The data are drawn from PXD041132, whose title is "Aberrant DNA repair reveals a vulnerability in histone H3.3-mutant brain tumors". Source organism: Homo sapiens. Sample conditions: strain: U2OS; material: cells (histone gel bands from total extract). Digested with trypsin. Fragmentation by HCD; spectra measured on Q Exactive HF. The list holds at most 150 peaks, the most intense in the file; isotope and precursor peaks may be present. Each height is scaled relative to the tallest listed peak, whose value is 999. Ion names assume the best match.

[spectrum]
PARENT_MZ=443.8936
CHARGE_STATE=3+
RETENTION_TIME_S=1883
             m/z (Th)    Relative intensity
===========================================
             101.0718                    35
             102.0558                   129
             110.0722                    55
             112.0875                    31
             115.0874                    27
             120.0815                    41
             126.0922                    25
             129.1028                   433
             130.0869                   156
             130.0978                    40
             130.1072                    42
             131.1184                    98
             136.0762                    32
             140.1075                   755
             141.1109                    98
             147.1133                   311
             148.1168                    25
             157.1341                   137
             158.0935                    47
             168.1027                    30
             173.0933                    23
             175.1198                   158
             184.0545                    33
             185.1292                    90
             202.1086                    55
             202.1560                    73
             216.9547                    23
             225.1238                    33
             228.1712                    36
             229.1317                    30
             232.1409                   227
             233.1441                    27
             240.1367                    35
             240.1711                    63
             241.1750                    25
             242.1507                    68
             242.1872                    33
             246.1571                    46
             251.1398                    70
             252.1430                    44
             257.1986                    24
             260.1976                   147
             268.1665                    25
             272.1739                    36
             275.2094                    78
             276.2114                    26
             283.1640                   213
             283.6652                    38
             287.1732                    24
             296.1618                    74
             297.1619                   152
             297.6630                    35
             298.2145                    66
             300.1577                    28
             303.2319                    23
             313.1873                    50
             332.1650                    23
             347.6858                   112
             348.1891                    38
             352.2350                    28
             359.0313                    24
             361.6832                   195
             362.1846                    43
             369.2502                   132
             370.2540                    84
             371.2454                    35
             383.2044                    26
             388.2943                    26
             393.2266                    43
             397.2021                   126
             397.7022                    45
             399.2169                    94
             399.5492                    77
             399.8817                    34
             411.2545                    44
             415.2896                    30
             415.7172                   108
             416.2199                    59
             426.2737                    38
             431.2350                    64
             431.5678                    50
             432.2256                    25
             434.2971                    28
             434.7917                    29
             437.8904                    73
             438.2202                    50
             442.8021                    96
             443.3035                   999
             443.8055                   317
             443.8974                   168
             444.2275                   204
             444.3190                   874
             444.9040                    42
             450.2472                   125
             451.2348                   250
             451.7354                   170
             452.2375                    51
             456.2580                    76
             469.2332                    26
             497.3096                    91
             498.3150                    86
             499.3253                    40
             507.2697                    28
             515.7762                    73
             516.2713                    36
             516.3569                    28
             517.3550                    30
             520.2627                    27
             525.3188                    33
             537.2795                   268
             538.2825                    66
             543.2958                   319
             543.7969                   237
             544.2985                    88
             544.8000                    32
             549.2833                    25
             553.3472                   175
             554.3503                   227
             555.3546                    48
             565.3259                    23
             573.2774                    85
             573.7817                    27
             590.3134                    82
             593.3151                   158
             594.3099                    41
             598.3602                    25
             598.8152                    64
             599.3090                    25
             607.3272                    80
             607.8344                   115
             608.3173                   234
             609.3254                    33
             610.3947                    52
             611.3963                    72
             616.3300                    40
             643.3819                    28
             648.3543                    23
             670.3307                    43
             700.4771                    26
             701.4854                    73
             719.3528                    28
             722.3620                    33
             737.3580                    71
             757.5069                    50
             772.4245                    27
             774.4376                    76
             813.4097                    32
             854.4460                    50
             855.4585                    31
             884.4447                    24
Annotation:
* 102.0558 = imm E
* 110.0722 = imm H
* 112.0875 = imm R-NH3
* 120.0815 = imm F
* 157.1341 = a1
* 158.0935 = y1-NH3
* 175.1198 = y1
* 185.1292 = b1
* 229.1317 = y2-NH3
* 246.1571 = y2
* 297.1619 = b4(2+)
* 297.6630 = b4(2+) isotope
* 300.1577 = b2
* 361.6832 = b5(2+)
* 362.1846 = b5(2+) isotope
* 393.2266 = y3
* 397.2021 = b6(2+)
* 397.7022 = b6(2+) isotope
* 437.8904 = p-H2O(3+)
* 443.8974 = p(3+)
* 444.2275 = p(3+) isotope
* 450.2472 = y4
* 456.2580 = b3
* 469.2332 = b8(2+)
* 537.2795 = y5
* 538.2825 = y5 isotope
* 565.3259 = a4
* 573.2774 = y10(2+)
* 573.7817 = y10(2+) isotope
* 593.3151 = b4
* 608.3173 = y6
* 609.3254 = y6 isotope
* 719.3528 = y7-H2O
* 722.3620 = b5
* 737.3580 = y7
Match: [+56.0262]-KDRHEASGFAR 50% or K[+56.0262]DRHEASGFAR 35%
Protein: Splicing factor 45 (RBM17, Q96I25) | Residues: 139-149 | Organism: Homo sapiens